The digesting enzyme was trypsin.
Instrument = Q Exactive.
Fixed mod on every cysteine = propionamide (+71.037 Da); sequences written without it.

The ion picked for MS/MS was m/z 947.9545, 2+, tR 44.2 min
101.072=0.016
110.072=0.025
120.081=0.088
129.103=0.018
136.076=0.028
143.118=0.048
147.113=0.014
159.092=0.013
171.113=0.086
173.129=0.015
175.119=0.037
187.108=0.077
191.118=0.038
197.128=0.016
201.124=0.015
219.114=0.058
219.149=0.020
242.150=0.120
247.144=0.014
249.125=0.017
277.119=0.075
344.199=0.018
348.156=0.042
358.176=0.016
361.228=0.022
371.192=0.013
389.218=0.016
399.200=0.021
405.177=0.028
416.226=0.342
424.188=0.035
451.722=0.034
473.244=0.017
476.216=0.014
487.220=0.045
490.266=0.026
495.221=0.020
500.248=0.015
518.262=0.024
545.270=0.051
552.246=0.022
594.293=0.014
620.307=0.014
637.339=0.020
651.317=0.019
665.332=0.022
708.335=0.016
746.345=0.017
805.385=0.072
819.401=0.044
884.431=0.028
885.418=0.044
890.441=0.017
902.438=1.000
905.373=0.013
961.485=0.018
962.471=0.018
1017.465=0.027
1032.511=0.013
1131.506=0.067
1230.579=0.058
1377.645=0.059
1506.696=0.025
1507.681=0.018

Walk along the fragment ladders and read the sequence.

At charge 2+, a precursor m/z of 947.9545 gives a neutral mass of 1893.894 Da.

y ladder, starting at 19.018 for water plus a proton, read from the C-terminus:
y1 175.119: +156.101 = R
y(n) 416.226: +241.107 = residues left unassigned
y(n) 545.270: +129.044 = E
y(n) 708.335: +163.065 = Y
y(n) 805.385: +97.050 = P
y(n) 902.438: +97.053 = P
y(n) 1017.465: +115.027 = D
y(n) 1131.506: +114.041 = N
y(n) 1230.579: +99.073 = V
y(n) 1377.645: +147.066 = F
y(n) 1506.696: +129.051 = E
From the last y ion to the whole peptide (MH+): 388.21 = residues left unassigned

Here is the b series, read from the N-terminus and starting from a proton (1.007):
b2 171.113: +170.106 = a gap consistent with A + V, or G + L/I
b3 242.150: +71.037 = A
b4 389.218: +147.068 = F
b5 518.262: +129.044 = E
b6 665.332: +147.070 = F

These singly charged ions give only part of the sequence: [gap 170.106]AFEFVNDPPYE[gap 241.107]R.

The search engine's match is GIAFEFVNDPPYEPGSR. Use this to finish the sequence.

GI weighs 170.106, for the gap of 170.106.
PGS weighs 241.106, for the gap of 241.107.
Whole peptide: calculated 1893.890 Da, measured 1893.894.

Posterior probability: 99%
Assignments: imm F (120.081) | imm Y (136.076) | a2 (143.118) | b2 (171.113) | y1 (175.119) | int. AF-CO (191.118) | int. AF (219.114) | int. FV-CO (219.149) | b3 (242.150) | int. FV (247.144) | int. FE-CO (249.125) | int. FE (277.119) | int. AFE (348.156) | int. PPY (358.176) | b4 (389.218) | y4-NH3 (399.200) | y4 (416.226) | int. FEF (424.188) | y8++ (451.722) | int. FVND (476.216) | int. PPYE (487.220) | a5 (490.266) | int. AFEF (495.221) | b5-H2O (500.248) | b5 (518.262) | y5 (545.270) | a6 (637.339) | b6 (665.332) | y6 (708.335) | y7 (805.385) | y8-H2O (884.431) | y8-NH3 (885.418) | y8 (902.438) | y9 (1017.465) | y10 (1131.506) | y11 (1230.579) | y12 (1377.645) | y13 (1506.696)